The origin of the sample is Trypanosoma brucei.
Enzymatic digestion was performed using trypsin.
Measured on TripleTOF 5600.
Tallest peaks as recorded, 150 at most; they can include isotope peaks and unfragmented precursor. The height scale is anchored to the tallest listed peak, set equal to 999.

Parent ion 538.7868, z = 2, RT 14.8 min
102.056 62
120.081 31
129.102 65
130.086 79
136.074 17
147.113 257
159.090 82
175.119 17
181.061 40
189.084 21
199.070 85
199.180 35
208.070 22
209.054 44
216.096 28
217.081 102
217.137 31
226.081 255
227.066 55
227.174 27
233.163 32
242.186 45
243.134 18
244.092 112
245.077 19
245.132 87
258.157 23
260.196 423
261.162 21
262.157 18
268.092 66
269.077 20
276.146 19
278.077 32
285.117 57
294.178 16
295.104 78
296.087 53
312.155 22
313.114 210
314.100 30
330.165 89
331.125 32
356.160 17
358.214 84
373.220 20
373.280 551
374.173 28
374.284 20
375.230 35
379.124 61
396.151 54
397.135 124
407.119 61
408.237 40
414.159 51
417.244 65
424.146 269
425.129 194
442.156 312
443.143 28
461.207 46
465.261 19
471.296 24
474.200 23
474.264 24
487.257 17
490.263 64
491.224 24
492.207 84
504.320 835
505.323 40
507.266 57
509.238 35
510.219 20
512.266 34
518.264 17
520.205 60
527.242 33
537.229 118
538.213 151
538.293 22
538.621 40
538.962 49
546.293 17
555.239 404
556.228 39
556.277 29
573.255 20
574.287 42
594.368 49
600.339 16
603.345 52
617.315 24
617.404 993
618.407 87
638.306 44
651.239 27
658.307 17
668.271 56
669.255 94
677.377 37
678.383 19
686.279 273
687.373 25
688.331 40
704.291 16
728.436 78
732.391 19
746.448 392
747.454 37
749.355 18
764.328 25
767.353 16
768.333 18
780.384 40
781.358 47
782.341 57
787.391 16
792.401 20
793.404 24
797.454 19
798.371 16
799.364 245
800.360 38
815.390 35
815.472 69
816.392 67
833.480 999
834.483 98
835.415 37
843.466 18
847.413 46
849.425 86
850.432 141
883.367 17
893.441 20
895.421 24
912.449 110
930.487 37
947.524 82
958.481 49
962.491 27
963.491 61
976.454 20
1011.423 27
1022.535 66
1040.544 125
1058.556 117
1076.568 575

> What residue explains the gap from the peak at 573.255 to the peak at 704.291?
Delta = 131.036; match: methionine (M) (residue mass 131.040).

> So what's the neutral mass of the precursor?
1075.559 Da, i.e. (m/z − 1.00728) × 2.

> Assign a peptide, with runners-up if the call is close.
ENSELMLLK
How sure: confident

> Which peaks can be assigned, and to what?
y1 = 147.113; y2 = 260.196; y3 = 373.280; y4 = 504.320; y5 = 617.404; y6 = 746.448; y7 = 833.480; y7(2+) = 417.244; y8 = 947.524; y8(2+) = 474.264; b2 = 244.092; b3 = 331.125; b5 = 573.255; b6 = 704.291; y1-H2O = 129.102; y1-NH3 = 130.086; y2-H2O = 242.186; y6-H2O = 728.436; y7-H2O = 815.472; y7-H2O(2+) = 408.237; y8-NH3 = 930.487; y8-H2O(2+) = 465.261; b2-H2O = 226.081; b2-NH3 = 227.066; b3-H2O = 313.114; b3-NH3 = 314.100; b4-H2O = 442.156; b4-NH3 = 443.143; b5-H2O = 555.239; b5-NH3 = 556.228; b6-H2O = 686.279; b7-H2O = 799.364; b8-H2O = 912.449; a1 = 102.056; a2 = 216.096; prec = 1076.568; internal SE-H2O = 199.070; internal LL-CO = 199.180; internal SE = 217.081; internal LM-CO = 217.137; internal LL = 227.174; internal EL = 243.134; internal LM = 245.132; internal SEL-H2O = 312.155; internal SEL = 330.165; internal ELM-H2O = 356.160; internal LML = 358.214; internal ELM = 374.173; internal SELM = 461.207; internal LMLL = 471.296; internal ELML = 487.257; y3 13C = 374.284; y4 13C = 505.323; y5 13C = 618.407; y6 13C = 747.454; b7-H2O 13C = 800.360; y7 13C = 834.483

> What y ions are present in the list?
y1, y2, y3, y4, y5, y6, y7 and y8.

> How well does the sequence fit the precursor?
The calculated m/z comes out at 538.7864, for an error of +0.7 ppm.

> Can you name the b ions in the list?
b2, b3, b5 and b6.